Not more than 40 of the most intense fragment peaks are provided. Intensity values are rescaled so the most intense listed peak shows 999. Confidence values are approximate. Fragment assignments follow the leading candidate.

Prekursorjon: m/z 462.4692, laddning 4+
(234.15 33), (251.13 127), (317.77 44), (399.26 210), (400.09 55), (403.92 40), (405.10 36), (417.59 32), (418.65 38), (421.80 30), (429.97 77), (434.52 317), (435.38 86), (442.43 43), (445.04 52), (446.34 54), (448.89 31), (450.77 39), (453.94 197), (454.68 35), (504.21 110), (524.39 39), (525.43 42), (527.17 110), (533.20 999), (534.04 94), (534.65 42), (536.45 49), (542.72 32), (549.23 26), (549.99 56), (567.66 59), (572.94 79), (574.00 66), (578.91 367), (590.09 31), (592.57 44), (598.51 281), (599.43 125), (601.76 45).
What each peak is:
y4 549.23
y9 2+ 598.51
y9 3+ 399.26
y12 3+ 504.21
y13 3+ 533.20
y14 3+ 578.91
b2 251.13
b5 524.39
Putative IDs:
- IHSGEKPYEC[+57.0215]PNC[+57.0215]KK - near certain
Formula: C78H123N23O25S2
Calculated mass: 1845.8502 Da
Precursor mass error: -1.3 ppm
Backbone bonds with an ion: 6 of 14
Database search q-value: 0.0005
Observed mass: 1845.848 Da
Residues whose order the peaks leave open: G4-E5, P7-P11, N12-K15

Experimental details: Species of origin: Homo sapiens. Protein cleavage by trypsin. What were the spectra measured on? LTQ Orbitrap Elite. Low-resolution MS/MS; allow 0.5 m/z on fragment masses.